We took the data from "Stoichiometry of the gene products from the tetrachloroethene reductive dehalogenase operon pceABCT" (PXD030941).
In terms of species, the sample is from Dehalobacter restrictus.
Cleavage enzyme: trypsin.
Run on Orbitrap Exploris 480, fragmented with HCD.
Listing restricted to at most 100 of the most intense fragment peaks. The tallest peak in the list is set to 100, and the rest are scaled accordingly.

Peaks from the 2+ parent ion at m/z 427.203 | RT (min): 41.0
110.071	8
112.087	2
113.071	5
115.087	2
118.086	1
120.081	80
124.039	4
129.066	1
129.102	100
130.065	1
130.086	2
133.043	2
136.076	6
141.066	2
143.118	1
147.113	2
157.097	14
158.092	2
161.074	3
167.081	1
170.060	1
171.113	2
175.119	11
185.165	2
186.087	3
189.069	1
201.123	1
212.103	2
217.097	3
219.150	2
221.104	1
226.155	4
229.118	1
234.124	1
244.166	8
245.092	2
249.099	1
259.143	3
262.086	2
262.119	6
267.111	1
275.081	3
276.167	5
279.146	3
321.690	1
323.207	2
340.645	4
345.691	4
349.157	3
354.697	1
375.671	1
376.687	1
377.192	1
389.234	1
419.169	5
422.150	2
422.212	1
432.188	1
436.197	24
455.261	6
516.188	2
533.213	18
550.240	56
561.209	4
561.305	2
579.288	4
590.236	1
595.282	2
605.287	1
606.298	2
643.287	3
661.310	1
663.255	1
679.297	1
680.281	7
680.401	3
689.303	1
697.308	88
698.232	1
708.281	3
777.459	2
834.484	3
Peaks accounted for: 175.119 [y1 +R] | 276.167 [y2 +T] | 436.197 [y3 +C[Carbamidomethyl]] | 550.240 [y4 +N] | 697.308 [y5 +F] | 349.157 [y5²⁺] | 157.097 [b2 +GV] | 158.092 [y1-NH3] | 259.143 [y2-NH3] | 419.169 [y3-NH3] | 533.213 [y4-NH3] | 267.111 [y4-NH3²⁺] | 680.281 [y5-NH3] | 340.645 [y5-NH3²⁺] | 561.209 [b5-NH3] | 129.102 [a2] | 234.124 [int. FN-CO] | 262.086 [int. C[Carbamidomethyl]T] | 262.119 [int. FN] | 275.081 [int. NC[Carbamidomethyl]] | 422.150 [int. FNC[Carbamidomethyl]] | 112.087 [imm R-NH3] | 120.081 [imm F] | 133.043 [imm C(cam)]
Sequences that fit: {"GVFNC[Carbamidomethyl]TR": 0.99}
Modifications: carbamidomethylation on C5; Formula: C35H56N12O11S; Backbone bonds with an ion: 5 of 6; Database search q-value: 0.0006; Source protein: 3-oxoacyl-[acyl-carrier-protein] reductase (fabG, A0A857DLU7); Observed mass: 852.391 Da; Order not shown by the fragments: G1-V2